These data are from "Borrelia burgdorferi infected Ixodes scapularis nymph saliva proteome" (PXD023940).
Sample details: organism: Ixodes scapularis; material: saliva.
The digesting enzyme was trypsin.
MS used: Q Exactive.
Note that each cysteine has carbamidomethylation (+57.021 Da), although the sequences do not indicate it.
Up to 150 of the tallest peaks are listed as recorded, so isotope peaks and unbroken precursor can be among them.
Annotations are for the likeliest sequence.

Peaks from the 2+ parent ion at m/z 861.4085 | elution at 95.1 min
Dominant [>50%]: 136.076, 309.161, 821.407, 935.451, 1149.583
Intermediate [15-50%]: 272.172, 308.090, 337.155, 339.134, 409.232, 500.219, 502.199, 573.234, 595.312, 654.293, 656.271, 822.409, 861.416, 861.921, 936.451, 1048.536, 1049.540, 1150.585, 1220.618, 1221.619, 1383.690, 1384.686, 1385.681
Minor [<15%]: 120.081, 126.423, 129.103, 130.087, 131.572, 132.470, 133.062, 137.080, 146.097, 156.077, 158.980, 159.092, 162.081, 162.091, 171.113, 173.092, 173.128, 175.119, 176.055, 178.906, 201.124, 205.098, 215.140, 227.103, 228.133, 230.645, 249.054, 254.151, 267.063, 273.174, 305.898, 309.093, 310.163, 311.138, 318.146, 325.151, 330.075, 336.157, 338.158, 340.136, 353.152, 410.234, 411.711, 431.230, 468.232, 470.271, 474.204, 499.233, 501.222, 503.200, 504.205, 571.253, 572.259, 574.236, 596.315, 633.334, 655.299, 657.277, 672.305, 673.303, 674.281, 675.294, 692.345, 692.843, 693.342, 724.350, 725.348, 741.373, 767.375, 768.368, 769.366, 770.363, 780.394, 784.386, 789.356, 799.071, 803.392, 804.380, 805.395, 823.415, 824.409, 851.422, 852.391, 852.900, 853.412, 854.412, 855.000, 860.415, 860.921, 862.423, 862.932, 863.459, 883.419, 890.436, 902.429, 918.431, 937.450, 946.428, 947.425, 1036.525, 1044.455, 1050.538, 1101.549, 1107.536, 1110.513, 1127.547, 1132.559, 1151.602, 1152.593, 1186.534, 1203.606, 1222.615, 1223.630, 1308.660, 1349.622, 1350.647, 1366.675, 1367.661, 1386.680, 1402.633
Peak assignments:
175.119  y1
272.172  y2
409.232  y3
595.312  y4
724.350  y5
821.407  y6
935.451  y7
468.232  y7++
1048.536  y8
1149.583  y9
1220.618  y10
1383.690  y11
692.345  y11++
339.134  b2
502.199  b3
573.234  b4
674.281  b5
803.392  y6-H2O
804.380  y6-NH3
918.431  y7-NH3
1132.559  y9-NH3
656.271  b5-H2O
311.138  a2
474.204  a3
852.900  p-NH3++
173.092  internal AT
215.140  internal TL
227.103  internal PE
228.133  internal LN
318.146  internal YAT-H2O
336.157  internal YAT
120.081  imm(F)
136.076  imm(Y)
159.092  imm(W)
137.080  imm(Y) M+1
273.174  y2 M+1
340.136  b2 M+1
410.234  y3 M+1
503.200  b3 M+1
504.205  b3 M+2
574.236  b4 M+1
596.315  y4 M+1
657.277  b5-H2O M+1
692.843  y11++ M+1
693.342  y11++ M+2
725.348  y5 M+1
822.409  y6 M+1
823.415  y6 M+2
936.451  y7 M+1
937.450  y7 M+2
1049.540  y8 M+1
1050.538  y8 M+2
1150.585  y9 M+1
1221.619  y10 M+1
1222.615  y10 M+2
1384.686  y11 M+1
1385.681  y11 M+2
1386.680  y11 M+3
Likeliest peptide: (fo)-FYYATLNPEWHPR
Confidence: strong
Elemental formula: C83H108N20O21
Monoisotopic mass: 1720.7998 Da
Backbone bonds with an ion: 11 of 12
Precursor neutral mass: 1720.802 Da
Order not shown by the fragments: F1-Y2